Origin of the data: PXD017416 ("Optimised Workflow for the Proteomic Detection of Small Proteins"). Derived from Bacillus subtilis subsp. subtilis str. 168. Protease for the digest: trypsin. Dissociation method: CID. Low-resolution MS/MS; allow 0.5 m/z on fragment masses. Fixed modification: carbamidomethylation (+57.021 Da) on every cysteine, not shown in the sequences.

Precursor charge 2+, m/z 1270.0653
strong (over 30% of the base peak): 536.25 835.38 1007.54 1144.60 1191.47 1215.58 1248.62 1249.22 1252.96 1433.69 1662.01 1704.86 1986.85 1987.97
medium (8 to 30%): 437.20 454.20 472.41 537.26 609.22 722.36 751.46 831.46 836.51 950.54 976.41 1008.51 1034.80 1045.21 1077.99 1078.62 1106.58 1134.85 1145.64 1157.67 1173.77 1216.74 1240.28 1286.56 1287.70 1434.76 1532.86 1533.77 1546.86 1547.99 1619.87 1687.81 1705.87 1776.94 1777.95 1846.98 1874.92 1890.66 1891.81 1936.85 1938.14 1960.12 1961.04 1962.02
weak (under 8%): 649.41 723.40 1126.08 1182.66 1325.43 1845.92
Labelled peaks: 536.25 y4 | 649.41 y5 | 835.38 y6 | 950.54 y7 | 1007.54 y8 | 1144.60 y9 | 1215.58 y10 | 1286.56 y11 | 1433.69 y12 | 1546.86 y13 | 1662.01 y14 | 831.46 y14(2+) | 1776.94 y15 | 1936.85 y16 | 1034.80 y17(2+) | 1077.99 y18(2+) | 1134.85 y19(2+) | 1191.47 y20(2+) | 472.41 b4 | 1106.58 b9 | 1532.86 b13 | 1704.86 b15 | 1890.66 b16 | 454.20 b4-H2O | 537.26 y4 isotope | 836.51 y6 isotope | 1008.51 y8 isotope | 1145.64 y9 isotope | 1216.74 y10 isotope | 1287.70 y11 isotope | 1434.76 y12 isotope | 1533.77 b13 isotope | 1547.99 y13 isotope | 1705.87 b15 isotope | 1777.95 y15 isotope
Assignment: [Carbamyl]-DIISMCDDLFAAHGDWLPEYK - moderate, 75%; or something unlisted - very low, 25%
Precursor neutral mass: 2538.116 Da